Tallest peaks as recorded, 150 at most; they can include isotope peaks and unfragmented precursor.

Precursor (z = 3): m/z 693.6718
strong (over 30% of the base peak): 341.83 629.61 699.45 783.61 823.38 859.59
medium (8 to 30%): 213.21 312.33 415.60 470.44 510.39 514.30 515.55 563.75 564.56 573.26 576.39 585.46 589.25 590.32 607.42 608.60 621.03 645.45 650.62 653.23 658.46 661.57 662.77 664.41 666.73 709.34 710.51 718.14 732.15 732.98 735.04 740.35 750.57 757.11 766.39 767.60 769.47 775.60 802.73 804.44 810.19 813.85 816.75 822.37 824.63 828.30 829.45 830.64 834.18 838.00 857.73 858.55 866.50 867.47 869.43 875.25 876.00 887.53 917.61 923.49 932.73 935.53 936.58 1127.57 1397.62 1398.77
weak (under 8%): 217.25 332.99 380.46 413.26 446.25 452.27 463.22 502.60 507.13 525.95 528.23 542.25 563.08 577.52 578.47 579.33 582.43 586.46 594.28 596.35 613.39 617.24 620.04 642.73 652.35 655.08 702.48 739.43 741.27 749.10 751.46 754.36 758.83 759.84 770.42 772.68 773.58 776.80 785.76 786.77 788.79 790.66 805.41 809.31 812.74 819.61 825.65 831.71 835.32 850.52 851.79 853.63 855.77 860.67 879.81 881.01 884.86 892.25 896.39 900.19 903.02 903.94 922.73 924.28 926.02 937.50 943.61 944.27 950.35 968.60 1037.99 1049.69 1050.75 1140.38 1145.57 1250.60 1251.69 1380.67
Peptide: DTLTDYLLNSNFPATSIHG
ID confidence: high
Alternatives: none in contention
PTMs: none
Elemental formula: C92H139N23O32
Mass error: -1.0 ppm
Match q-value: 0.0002
Source protein: ATP-dependent RNA helicase ded1 (ded1, O13370)
Location: 444-462
Protein's organism: Schizosaccharomyces pombe
Measured neutral mass: 2077.994 Da
Order not fixed by the main ion series: D1-T2, L3-D5, S16-I17, H18-G19
Ions assigned: 213.21 = y2, 217.25 = b2, 341.83 = y7^2, 514.30 = y5, 528.23 = b5-H2O, 573.26 = y11^2, 585.46 = y6, 586.46 = y6 13C, 629.61 = y12^2, 664.41 = y7-H2O, 699.45 = b12^2, 709.34 = b6, 710.51 = b6 13C, 767.60 = y14^2, 783.61 = b14^2, 804.44 = b7-H2O, 805.41 = b7-H2O 13C, 822.37 = b7, 829.45 = y8, 834.18 = b15^2, 935.53 = b8, 943.61 = y9, 1049.69 = b9, 1127.57 = y11-NH3, 1250.60 = b11, 1251.69 = b11 13C, 1397.62 = b12, 1398.77 = b12 13C

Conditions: Source species: Schizosaccharomyces pombe OY26. The protease here was Asp-N. Mass spectrometer LTQ Orbitrap Elite, fragmentation CID. MS2 resolution: low (0.5 m/z tolerance).